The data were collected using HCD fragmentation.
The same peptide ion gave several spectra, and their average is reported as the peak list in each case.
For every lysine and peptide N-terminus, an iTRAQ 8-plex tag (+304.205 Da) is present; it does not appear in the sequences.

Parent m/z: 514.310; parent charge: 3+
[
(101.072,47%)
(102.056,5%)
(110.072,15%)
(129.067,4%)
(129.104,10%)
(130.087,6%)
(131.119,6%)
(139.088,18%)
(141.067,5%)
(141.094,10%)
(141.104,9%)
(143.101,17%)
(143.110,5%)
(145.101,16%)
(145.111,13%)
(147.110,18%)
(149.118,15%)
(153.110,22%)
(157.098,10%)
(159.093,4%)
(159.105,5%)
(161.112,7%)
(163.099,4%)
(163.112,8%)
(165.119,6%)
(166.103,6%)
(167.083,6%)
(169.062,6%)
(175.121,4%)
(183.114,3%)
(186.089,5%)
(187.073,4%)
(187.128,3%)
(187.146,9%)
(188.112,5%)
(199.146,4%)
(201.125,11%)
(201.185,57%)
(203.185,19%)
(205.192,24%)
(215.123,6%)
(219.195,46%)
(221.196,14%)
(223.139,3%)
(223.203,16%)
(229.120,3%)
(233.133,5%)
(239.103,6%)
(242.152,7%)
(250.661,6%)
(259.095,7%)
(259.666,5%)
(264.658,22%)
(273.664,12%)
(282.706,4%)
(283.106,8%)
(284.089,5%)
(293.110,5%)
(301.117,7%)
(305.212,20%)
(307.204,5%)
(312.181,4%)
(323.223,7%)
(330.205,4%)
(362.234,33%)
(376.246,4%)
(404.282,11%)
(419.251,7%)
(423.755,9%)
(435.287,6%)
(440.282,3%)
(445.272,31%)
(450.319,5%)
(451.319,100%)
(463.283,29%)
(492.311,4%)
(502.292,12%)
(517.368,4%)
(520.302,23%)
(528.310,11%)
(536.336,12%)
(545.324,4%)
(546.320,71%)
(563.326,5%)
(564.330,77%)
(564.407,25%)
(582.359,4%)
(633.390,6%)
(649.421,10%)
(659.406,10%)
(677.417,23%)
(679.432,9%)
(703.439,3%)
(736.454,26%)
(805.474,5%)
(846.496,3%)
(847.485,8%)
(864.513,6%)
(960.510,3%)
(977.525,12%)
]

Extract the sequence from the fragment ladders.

Charge 3+ and m/z 514.310 put the neutral mass of the precursor at 1539.908 Da.

The y-ion series, read from the C-terminus, with a start of 19.018 (water plus a proton):
y1 451.319: +432.301 = K(+304.21)
y2 564.407: +113.088 = L/I
y3 679.432: +115.025 = D
y4 736.454: +57.022 = G
y5 864.513: +128.059 = Q
Spacing between the final y ion and MH+: 676.40 = residues not identified by this step

Beginning at a proton (1.007), read the b ions from the N-terminus:
b1 362.234: +361.227 = G with the terminal +304.21
b2 463.283: +101.049 = T
b3 564.330: +101.047 = T
b4 677.417: +113.087 = L/I
b5 805.474: +128.057 = Q
b7 977.525: +172.051 = a gap (could be D + G, in either order)
Subtracting water and the last b ion from MH+: 545.38 = a gap (could be K(+304.21) + L/I, in either order)

The peptide matched here is GTTLQGDLK; its mass is calculated as 1539.908 Da. Caveat: nothing in these steps tells L from I.

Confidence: 99%
Ion assignments:
immonium Q 101.072
y2++ 282.706
int(QGD) 301.117
tag ion 305.212
b1 362.234
y5-H2O++ 423.755
a2 435.287
b2-H2O 445.272
y1 451.319
b2 463.283
a3 536.336
b3-H2O 546.320
b3 564.330
y2 564.407
a4 649.421
b4-H2O 659.406
b4 677.417
y3 679.432
y4 736.454
b5 805.474
y5-H2O 846.496
y5-NH3 847.485
y5 864.513
b7 977.525